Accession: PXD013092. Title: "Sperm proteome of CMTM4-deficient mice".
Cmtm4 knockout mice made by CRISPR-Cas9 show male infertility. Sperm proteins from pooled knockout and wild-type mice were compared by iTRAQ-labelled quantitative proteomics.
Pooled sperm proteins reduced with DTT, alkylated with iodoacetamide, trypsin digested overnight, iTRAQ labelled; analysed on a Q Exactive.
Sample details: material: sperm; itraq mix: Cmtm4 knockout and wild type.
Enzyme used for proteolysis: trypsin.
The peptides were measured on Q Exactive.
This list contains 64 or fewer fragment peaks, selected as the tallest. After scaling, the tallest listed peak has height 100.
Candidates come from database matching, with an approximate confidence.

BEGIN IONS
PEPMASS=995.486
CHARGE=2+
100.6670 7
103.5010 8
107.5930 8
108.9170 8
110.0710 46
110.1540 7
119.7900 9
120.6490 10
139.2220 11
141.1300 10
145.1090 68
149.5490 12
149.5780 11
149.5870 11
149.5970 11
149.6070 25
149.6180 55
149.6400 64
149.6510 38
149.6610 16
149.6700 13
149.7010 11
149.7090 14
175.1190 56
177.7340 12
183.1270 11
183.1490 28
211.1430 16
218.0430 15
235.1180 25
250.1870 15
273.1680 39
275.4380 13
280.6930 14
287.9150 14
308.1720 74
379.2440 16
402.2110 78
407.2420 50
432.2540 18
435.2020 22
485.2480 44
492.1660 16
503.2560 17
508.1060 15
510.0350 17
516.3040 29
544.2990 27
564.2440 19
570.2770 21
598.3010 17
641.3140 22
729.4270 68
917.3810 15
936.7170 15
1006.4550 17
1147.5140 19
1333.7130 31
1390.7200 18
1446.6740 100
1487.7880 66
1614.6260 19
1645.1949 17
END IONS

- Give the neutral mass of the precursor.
  1988.957 Da [(m/z − 1.00728) × 2].

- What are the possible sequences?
  1) [iTRAQ4plex]-YVHPLTEEAIEEMER [99%]

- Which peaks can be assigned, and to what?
  110.0710 imm(H) | 145.1090 tag ion | 175.1190 y_1 | 308.1720 b_1 | 379.2440 a_2 | 407.2420 b_2 | 435.2020 y_3 | 516.3040 a_3 | 544.2990 b_3 | 564.2440 y_4 | 570.2770 int PLTEE | 641.3140 int PLTEEA | 1006.4550 y_8 | 1446.6740 y_12

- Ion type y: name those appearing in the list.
  y1, y3, y4, y8 and y12.

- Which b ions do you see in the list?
  b1, b2 and b3.

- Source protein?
  Ferrochelatase, mitochondrial (Fech, P22315), residues 164 to 178.

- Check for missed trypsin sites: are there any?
  No site was missed.